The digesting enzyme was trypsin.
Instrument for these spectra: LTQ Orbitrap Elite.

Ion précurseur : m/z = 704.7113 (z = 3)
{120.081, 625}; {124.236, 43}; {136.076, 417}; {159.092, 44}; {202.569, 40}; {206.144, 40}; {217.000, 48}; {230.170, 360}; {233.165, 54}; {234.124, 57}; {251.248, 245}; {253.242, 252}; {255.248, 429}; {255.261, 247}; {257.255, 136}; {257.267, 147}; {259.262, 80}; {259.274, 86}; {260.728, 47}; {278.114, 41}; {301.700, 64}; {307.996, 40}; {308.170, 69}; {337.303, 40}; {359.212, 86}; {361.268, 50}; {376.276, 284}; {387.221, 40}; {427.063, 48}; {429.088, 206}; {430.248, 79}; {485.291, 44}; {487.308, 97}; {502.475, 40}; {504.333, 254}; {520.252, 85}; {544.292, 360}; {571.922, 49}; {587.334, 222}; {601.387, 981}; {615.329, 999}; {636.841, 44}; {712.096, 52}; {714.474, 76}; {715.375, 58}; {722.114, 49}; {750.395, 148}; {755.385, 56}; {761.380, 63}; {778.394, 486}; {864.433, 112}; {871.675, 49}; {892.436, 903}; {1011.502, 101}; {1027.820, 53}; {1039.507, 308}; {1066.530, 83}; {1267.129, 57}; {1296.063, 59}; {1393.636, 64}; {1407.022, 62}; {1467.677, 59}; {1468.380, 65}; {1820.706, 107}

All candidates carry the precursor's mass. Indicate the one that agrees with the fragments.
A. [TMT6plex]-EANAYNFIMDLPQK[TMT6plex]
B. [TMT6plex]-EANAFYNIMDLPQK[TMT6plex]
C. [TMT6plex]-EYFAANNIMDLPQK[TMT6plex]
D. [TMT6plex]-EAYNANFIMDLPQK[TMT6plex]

Choice A ([TMT6plex]-EANAYNFIMDLPQK[TMT6plex]).

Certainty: 99%
Fragment annotation: {"615.329": "b4", "601.387": "y3", "892.436": "b6", "120.081": "imm. F", "778.394": "b5", "136.076": "imm. Y", "230.170": "whole tag", "544.292": "b3", "1039.507": "b7", "376.276": "y1", "504.333": "y2", "587.334": "a4", "750.395": "a5", "487.308": "y2-NH3", "359.212": "b1", "430.248": "b2", "714.474": "y4", "278.114": "internal YN"}